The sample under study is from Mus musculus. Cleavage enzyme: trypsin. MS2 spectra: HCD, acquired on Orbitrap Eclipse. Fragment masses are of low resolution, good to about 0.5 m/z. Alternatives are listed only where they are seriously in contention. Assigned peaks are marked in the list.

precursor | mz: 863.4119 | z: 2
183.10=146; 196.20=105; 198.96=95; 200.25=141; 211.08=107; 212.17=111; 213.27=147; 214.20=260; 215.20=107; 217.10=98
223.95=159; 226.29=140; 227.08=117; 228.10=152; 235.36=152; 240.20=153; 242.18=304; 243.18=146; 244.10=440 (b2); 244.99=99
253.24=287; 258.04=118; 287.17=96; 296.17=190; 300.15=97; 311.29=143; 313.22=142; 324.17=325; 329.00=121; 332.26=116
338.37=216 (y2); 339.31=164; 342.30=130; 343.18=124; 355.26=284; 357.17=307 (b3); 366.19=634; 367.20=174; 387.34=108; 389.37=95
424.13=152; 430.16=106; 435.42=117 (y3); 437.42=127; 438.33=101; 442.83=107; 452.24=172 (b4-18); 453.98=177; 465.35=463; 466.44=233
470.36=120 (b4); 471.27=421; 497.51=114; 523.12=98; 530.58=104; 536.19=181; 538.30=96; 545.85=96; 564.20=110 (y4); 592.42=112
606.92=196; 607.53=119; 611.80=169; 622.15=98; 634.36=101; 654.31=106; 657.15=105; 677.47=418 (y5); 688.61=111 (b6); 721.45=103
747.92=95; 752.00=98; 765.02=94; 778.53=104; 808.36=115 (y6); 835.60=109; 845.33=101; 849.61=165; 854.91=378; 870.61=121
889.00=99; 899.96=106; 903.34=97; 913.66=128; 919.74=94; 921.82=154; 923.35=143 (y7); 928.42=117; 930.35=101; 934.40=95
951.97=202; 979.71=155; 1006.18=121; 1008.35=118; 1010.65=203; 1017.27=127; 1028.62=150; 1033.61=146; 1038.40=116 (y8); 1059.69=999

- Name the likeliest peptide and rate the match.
  ENIIAFDDMIEPYR (very strong)

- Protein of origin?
  Solute carrier family 12 member 2 (Slc12a2, P55012), residues 1092 to 1105.

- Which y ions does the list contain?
  y2, y3, y4, y5, y6, y7 and y8.

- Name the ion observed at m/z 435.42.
  The peak at m/z 435.42 is the ion y3, which here means the last 3 residues (PYR), charge 1+.